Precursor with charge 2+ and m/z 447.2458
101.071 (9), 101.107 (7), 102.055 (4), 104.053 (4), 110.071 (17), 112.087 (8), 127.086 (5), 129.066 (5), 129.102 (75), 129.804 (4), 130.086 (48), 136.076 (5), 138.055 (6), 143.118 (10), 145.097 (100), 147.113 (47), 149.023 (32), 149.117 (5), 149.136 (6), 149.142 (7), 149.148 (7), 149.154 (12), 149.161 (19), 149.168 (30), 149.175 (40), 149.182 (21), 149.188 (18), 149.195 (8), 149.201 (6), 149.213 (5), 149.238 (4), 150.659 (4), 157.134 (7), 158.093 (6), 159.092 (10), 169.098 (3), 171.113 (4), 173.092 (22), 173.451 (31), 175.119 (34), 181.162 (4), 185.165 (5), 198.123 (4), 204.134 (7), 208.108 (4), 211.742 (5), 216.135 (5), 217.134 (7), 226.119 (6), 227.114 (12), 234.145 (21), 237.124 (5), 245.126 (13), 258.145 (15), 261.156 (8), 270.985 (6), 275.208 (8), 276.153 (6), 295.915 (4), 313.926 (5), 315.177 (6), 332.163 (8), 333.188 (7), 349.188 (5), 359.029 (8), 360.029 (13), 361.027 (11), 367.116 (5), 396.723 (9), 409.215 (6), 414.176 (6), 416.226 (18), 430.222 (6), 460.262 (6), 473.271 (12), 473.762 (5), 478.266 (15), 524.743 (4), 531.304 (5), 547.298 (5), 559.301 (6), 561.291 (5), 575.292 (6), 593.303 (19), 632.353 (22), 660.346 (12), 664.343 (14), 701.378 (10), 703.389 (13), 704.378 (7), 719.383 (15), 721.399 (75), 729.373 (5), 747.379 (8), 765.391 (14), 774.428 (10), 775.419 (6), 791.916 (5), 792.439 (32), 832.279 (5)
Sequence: TASRPFSK
Est. probability: 99%
Competing matches: none in contention
Elemental formula: C39H64N12O12 | Calculated mass: 892.4767 Da | Mass error: +0.4 ppm | Cleavages seen: 5 of 7 | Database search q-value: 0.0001 | Species: Fusobacterium nucleatum
Peaks accounted for: 145.097: a2+, 721.399: y6+, 129.102: y1-H2O+, 130.086: y1-NH3+, 147.113: y1+, 792.439: y7+, 173.092: b2+, 632.353: a6+, 234.145: y2+, 416.226: b4+, 478.266: y4+, 719.383: a7+, 703.389: y6-H2O+, 660.346: b6+, 774.428: y7-H2O+, 396.723: y7++, 747.379: b7+, 112.087: imm R-NH3, 332.163: internal PFS, 704.378: y6-NH3+, 101.107: imm K, 315.177: internal ASR, 729.373: b7-H2O+, 216.135: y2-H2O+

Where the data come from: Sampled organism(s): Fusobacterium nucleatum subsp. nucleatum ATCC 23726. Experimental condition: strain: ATCC 23726; material: cells; genome: NZ_CP028109.1. The digestion used trypsin. How were the spectra acquired? On Orbitrap Fusion, using HCD.